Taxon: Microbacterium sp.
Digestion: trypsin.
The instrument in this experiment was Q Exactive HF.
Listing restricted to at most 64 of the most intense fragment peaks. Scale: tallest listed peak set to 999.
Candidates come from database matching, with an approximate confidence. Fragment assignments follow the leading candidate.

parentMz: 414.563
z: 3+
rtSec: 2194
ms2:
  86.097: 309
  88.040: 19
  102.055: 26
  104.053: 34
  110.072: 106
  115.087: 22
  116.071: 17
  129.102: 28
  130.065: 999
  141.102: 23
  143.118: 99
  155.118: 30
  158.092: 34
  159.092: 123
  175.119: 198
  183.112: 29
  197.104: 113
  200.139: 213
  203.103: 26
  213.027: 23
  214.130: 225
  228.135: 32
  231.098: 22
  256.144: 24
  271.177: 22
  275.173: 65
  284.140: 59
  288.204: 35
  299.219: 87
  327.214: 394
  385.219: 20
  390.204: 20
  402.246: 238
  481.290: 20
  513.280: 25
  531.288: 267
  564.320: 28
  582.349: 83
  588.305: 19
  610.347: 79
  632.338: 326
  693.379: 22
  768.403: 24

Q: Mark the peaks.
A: [(327.214, "b3"), (632.338, "y5"), (86.097, "Imm-L/I"), (531.288, "y4"), (402.246, "y3"), (214.130, "b2"), (200.139, "internal NL-CO"), (175.119, "y1"), (159.092, "Imm-W"), (197.104, "b2-NH3"), (299.219, "a3"), (582.349, "a5"), (610.347, "b5"), (284.140, "internal PW"), (288.204, "y2"), (158.092, "y1-NH3"), (228.135, "internal NL"), (203.103, "internal TE-CO"), (102.055, "Imm-E"), (513.280, "y4-H2O"), (256.144, "internal PW-CO"), (693.379, "b6-H2O"), (231.098, "internal TE"), (271.177, "y2-NH3"), (385.219, "y3-NH3")]

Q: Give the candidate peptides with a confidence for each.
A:
1. GRIPWTENLR, probability 0.99

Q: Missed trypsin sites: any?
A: 1, C-terminal to R2.

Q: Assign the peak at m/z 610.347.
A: m/z 610.347 is b5: the first 5 residues (GRIPW), charge 1+.